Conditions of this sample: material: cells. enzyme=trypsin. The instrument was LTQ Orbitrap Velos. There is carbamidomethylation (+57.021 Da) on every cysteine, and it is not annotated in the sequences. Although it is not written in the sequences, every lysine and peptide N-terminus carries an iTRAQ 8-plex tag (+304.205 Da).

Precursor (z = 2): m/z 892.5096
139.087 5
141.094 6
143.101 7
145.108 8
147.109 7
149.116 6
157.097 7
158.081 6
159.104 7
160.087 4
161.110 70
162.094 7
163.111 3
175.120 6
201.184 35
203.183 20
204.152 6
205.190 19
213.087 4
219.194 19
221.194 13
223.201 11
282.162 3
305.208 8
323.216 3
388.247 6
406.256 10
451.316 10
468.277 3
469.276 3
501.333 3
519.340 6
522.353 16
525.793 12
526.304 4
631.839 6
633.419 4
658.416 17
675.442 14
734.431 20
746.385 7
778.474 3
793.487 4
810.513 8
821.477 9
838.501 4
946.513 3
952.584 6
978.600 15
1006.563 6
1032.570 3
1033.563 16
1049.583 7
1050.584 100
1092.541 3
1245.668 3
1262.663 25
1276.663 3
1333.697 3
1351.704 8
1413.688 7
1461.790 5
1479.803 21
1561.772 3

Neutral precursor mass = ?
A neutral mass of 1783.005 Da follows from (m/z − 1.00728) × 2.

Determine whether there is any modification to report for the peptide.
No, none to report.

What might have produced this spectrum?
TIRYPDPDAK
Posterior probability: 99%

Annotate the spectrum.
451.316 [y1], 522.353 [y2], 734.431 [y4], 946.513 [y6], 406.256 [b1], 519.340 [b2], 675.442 [b3], 838.501 [b4], 468.277 [b5(2+)], 1050.584 [b6], 525.793 [b6(2+)], 1262.663 [b8], 631.839 [b8(2+)], 1333.697 [b9], 1092.541 [y7-17], 501.333 [b2-18], 658.416 [b3-17], 821.477 [b4-17], 1032.570 [b6-18], 1033.563 [b6-17], 810.513 [a4], 213.087 [int PD]

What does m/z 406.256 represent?
Ion b1 is the peak at m/z 406.256: the first residue (T), charge 1+.